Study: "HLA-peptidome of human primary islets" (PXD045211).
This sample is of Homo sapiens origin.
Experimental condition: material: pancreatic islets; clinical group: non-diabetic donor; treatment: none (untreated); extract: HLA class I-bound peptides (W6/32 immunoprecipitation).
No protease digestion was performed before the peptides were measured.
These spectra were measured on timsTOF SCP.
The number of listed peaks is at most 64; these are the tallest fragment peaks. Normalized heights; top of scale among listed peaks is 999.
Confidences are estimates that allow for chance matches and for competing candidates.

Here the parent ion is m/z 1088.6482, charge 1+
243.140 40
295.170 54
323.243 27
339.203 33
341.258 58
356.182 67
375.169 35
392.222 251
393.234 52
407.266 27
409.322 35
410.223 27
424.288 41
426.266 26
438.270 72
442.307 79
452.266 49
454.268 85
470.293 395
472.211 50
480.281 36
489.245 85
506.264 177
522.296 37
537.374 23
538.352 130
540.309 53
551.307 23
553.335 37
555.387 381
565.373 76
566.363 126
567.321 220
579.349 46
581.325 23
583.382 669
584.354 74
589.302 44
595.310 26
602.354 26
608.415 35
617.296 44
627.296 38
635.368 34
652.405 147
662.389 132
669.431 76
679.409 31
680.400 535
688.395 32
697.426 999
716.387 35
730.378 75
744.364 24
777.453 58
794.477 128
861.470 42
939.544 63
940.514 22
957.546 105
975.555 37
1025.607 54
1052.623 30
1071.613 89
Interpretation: KVIEINPYL, 99%
Modifications: none
Monoisotopic mass: 1087.6277 Da
Precursor mass error: +12.1 ppm
Intensity explained: 69%
Cleavages seen: 7 of 8
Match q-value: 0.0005
Marked peaks: 295.170 y2+; 341.258 b3+; 375.169 internal NPY; 392.222 y3+; 442.307 a4+; 470.293 b4+; 489.245 y4-NH3+; 506.264 y4+; 555.387 a5+; 565.373 b5-H2O+; 566.363 b5-NH3+; 583.382 b5+; 669.431 a6+; 679.409 b6-H2O+; 680.400 b6-NH3+; 697.426 b6+; 730.378 y6-H2O+; 777.453 b7-NH3+; 794.477 b7+; 861.470 y7+; 939.544 b8-H2O+; 940.514 b8-NH3+; 957.546 b8+; 1071.613 p-NH3+